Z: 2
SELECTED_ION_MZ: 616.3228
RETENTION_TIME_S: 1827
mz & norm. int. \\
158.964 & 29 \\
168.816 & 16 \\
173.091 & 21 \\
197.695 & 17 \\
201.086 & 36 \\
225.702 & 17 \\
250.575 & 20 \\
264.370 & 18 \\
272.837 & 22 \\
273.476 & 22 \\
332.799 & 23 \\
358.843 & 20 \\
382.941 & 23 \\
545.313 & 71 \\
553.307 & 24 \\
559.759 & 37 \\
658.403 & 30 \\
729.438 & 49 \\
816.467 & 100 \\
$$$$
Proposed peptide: AESQSAINK[+57.0215]AR
Certainty: 0.70
Runners-up: another sequence or form, 0.30
Observed mass: 1230.631 Da
Peak identities:
- y7, 816.467
- y4, 545.313
- y6, 729.438
- b2, 201.086
- y5, 658.403
- a2, 173.091

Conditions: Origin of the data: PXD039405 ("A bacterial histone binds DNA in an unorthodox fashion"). The sample: organism: Bdellovibrio bacteriovorus; material: cells; extract: whole cell extract; method: Q Exactive, HCD, 120 min gradient. Proteolytic enzyme: trypsin. Fragment ions were generated by HCD.